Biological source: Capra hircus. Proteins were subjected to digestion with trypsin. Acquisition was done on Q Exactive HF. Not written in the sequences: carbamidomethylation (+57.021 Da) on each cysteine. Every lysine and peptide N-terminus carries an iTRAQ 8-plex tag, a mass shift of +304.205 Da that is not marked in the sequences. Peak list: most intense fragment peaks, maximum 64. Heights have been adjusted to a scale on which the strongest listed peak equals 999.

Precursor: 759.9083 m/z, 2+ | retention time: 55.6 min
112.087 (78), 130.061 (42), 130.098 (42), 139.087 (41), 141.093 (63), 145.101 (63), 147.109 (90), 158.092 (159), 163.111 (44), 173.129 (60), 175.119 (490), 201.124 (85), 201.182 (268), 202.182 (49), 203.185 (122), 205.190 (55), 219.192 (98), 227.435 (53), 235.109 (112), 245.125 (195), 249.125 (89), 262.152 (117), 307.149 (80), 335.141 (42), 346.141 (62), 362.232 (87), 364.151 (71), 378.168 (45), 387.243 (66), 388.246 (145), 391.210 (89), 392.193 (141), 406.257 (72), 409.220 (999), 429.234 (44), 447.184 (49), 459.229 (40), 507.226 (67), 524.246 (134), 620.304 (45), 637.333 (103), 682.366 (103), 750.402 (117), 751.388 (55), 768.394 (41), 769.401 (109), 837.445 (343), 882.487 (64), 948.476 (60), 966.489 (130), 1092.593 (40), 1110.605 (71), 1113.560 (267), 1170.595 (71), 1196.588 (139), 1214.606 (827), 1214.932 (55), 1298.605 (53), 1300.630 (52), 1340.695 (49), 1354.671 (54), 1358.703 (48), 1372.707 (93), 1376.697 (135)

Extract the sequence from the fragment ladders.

The neutral mass of the precursor (m/z 759.9083, 2+) is 1517.802 Da.

y series | from C-terminus | start H2O + H+ (19.018):
y1 175.119: +156.101 = R
y2 262.152: +87.033 = S
y3 409.220: +147.068 = F
y4 524.246: +115.026 = D
y5 637.333: +113.087 = L/I
y6 750.402: +113.069 = L/I
y7 837.445: +87.043 = S
y8 966.489: +129.044 = E
y9 1113.560: +147.071 = F
Last y ion to MH+: 405.25 = T with the terminal +304.21

From a start of one proton (1.007), the b ions read from the N-terminal end:
b1 406.257: +405.250 = T with the terminal +304.21
b3 682.366: +276.109 = a gap that may be E + F (this step gives no order)
b4 769.401: +87.035 = S
b5 882.487: +113.086 = L/I
b7 1110.605: +228.118 = a gap that may be D + L/I, or E + V (this step gives no order)
From the last b ion up to MH+ less water: 390.19 = unidentified residues

The spectrum is assigned to TFESLLDFSR, calculated mass 1517.803 Da. The ladders do not distinguish L from I.

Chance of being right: 0.99
Peak labels:
- 175.119: y1
- 262.152: y2
- 409.220: y3
- 524.246: y4
- 637.333: y5
- 750.402: y6
- 837.445: y7
- 966.489: y8
- 1113.560: y9
- 406.257: b1
- 682.366: b3
- 769.401: b4
- 882.487: b5
- 1110.605: b7
- 158.092: y1-NH3
- 245.125: y2-NH3
- 391.210: y3-H2O
- 392.193: y3-NH3
- 507.226: y4-NH3
- 620.304: y5-NH3
- 948.476: y8-H2O
- 1092.593: b7-H2O
- 751.388: parent-NH3²⁺
- 173.129: int. SL-CO
- 201.124: int. SL
- 235.109: int. FS
- 346.141: int. FES-H2O
- 364.151: int. FES
- 429.234: int. SLLD
- 112.087: imm(R-NH3)